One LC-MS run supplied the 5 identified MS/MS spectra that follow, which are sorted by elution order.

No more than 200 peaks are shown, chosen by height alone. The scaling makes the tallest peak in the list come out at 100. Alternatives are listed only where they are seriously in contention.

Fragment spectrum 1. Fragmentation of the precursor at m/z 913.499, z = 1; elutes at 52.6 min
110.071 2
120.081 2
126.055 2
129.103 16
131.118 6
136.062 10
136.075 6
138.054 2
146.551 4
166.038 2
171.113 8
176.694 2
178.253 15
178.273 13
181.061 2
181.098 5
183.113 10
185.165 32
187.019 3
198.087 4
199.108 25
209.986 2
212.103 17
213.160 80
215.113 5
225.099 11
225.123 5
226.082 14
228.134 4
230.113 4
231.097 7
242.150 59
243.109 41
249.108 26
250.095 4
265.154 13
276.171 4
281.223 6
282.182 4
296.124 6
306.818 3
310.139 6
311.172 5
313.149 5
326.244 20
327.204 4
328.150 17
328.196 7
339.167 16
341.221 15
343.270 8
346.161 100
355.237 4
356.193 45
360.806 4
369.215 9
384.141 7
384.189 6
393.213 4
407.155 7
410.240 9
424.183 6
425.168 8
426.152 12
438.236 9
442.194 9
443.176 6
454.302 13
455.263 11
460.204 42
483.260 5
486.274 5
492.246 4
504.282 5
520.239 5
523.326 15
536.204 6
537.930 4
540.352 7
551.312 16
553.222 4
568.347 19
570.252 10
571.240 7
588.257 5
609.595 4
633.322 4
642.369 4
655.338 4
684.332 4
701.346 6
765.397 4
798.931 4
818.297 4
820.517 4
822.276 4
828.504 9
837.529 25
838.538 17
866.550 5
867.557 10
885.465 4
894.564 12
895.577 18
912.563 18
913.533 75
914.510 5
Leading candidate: IVIQNPTE (confidence 0.95)
Molecular formula: C40H68N10O14
Theoretical neutral mass: 912.4916 Da
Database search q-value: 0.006
Protein match: Dynein light chain roadblock-type 1 (DYNLRB1, Q9NP97)
Neutral mass: 912.492 Da
Assigned peaks: y(3) (346.161); b(2) (213.160); internal IQN (356.193); y(4) (460.204); a(2) (185.165); y(2) (249.108); b(3) (326.244); b(5) (568.347); y(3)-H2O (328.150); internal VIQ (341.221); b(4) (454.302); internal VIQN (455.263); y(5)-H2O (570.252); y(4)-H2O (442.194); y(5)-NH3 (571.240); y(2)-H2O (231.097); a(5) (540.352); y(6) (701.346); y(4)-NH3 (443.176); internal NPT (313.149); y(5) (588.257)

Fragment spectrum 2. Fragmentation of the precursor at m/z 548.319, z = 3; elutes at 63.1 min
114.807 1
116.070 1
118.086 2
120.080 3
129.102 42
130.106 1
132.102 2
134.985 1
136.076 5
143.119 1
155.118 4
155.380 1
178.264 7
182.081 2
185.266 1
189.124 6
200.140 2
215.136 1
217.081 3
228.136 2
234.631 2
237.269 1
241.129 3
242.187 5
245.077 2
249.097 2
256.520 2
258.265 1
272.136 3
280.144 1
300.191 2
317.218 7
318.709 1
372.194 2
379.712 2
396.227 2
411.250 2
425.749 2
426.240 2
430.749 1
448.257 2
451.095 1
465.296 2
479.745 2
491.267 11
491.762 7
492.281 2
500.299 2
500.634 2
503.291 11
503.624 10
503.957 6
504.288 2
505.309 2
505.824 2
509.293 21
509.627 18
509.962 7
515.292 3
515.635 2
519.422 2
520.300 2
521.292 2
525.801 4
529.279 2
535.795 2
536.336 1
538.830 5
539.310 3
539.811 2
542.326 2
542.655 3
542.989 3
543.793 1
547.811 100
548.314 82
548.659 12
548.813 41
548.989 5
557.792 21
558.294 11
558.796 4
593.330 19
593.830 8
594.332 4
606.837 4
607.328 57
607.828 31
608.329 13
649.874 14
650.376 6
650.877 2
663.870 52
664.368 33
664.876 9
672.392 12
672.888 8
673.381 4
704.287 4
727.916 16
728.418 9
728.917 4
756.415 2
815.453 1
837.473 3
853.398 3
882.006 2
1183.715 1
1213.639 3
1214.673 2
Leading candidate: RDMRQTVAVGVIKAV (confidence 0.98)
Molecular formula: C70H127N23O20S
Theoretical neutral mass: 1641.9348 Da
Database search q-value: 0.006
Neutral mass: 1641.935 Da
Assigned peaks: b(11)++ (607.328); b(12)++ (663.870); b(12)++ isotope (664.368); b(11)++ isotope (607.828); b(10)++ (557.792); b(13)++ (727.916); b(11)++ 2nd isotope (608.329); b(10)++ isotope (558.294); b(12)++ 2nd isotope (664.876); b(13)++ isotope (728.418); y(3) (317.218); y(2) (189.124); b(13)++ 2nd isotope (728.917); b(10)++ 2nd isotope (558.796); b(2) (272.136); b(11) (1213.639); y(1) (118.086); internal AVG (228.136); b(9)++ (529.279); y(3)-NH3 (300.191); b(8)++ (479.745); b(4)++ (280.144)

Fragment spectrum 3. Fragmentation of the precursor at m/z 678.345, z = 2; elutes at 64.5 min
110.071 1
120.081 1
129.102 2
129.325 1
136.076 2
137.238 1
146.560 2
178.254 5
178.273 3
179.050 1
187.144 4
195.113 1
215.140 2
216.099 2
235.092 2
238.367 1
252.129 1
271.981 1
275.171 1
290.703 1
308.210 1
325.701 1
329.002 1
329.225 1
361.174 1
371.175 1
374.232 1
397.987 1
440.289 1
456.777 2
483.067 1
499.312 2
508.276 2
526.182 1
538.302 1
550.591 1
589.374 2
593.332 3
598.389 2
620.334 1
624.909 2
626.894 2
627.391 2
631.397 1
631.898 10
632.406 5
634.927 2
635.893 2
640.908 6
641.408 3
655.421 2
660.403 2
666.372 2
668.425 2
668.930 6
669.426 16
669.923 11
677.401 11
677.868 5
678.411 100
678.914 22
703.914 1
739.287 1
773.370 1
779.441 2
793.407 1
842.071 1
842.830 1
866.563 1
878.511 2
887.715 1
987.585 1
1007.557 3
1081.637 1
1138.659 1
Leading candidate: TLSVHQLVENTD (confidence 0.90)
Molecular formula: C57H94N16O22
Theoretical neutral mass: 1354.6729 Da
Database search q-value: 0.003
Neutral mass: 1354.675 Da
Assigned peaks: a(2) (187.144); b(9) (1007.557); b(8) (878.511); b(7) (779.441); y(2) (235.092); b(2) (215.140); b(5) (538.302); H immonium (110.071)

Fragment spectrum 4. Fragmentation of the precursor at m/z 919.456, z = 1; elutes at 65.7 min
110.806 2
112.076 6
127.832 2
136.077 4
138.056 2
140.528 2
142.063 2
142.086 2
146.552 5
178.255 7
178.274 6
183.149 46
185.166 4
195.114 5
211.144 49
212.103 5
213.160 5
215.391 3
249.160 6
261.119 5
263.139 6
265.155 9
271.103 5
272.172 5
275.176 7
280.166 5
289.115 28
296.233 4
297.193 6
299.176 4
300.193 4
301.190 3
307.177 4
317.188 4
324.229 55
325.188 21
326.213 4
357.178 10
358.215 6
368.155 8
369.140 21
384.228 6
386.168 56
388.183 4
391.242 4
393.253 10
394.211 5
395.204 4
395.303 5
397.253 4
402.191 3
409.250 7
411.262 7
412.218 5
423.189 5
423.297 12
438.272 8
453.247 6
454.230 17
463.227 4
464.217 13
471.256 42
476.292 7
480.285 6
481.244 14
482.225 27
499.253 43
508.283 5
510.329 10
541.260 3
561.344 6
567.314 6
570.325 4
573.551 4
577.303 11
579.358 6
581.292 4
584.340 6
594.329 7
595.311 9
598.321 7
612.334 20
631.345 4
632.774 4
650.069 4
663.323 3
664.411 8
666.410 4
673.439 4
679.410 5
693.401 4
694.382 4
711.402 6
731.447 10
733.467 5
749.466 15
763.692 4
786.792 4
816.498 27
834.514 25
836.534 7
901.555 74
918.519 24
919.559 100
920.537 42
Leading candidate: SSNPIIVSC (confidence 0.90)
Molecular formula: C38H66N10O14S
Theoretical neutral mass: 918.4481 Da
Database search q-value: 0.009
Protein match: Small ribosomal subunit protein RACK1 (RACK1, P63244)
Neutral mass: 918.449 Da
Assigned peaks: b(4) (386.168); internal PII (324.229); b(5) (499.253); a(5) (471.256); b(3) (289.115); b(5)-NH3 (482.225); internal NPI (325.188); b(4)-NH3 (369.140); b(6) (612.334); b(5)-H2O (481.244); internal PIIV (423.297); internal PIIVS (510.329); b(6)-NH3 (595.311); internal NPII (438.272); b(4)-H2O (368.155); b(6)-H2O (594.329); a(6) (584.340); b(7) (711.402); a(3) (261.119); internal SNPI (412.218); y(6) (631.345); b(7)-H2O (693.401); b(7)-NH3 (694.382); internal IVS (300.193)

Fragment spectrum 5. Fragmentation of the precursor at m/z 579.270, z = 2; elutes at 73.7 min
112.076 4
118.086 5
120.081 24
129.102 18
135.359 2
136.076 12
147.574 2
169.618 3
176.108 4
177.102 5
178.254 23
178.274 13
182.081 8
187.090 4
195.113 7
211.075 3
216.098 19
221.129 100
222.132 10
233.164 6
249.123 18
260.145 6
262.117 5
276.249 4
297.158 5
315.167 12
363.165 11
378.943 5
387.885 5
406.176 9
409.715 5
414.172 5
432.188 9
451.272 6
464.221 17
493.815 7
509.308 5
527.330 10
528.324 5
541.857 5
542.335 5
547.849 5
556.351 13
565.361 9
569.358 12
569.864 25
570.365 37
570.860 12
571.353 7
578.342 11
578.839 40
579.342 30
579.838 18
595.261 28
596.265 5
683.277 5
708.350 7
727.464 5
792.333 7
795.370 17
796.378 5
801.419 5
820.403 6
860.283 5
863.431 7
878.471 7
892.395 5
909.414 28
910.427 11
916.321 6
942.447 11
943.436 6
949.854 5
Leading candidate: TFNSIMKCDV (confidence 0.98)
Molecular formula: C49H80N12O16S2
Theoretical neutral mass: 1156.5257 Da
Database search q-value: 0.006
Neutral mass: 1156.525 Da
Assigned peaks: a(2) (221.129); y(8) (909.414); y(5) (595.261); F immonium (120.081); b(2) (249.123); y(4) (464.221); y(7) (795.370); internal NSI (315.167); b(3) (363.165); a(2) isotope (222.132); b(4)-H2O (432.188); y(6) (708.350); y(8)-NH3 (892.395); internal NSI-H2O (297.158); y(7) isotope (796.378); y(1) (118.086); y(5) isotope (596.265)

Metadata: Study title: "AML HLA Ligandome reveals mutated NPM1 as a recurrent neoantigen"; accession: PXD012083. The specimen is from Homo sapiens. Recorded for this sample: clinical group: acute myeloid leukemia; extract: HLA-bound peptides (immunoprecipitation). A protease was not used on the sample before the peptides were measured. The peptide ions were fragmented by HCD.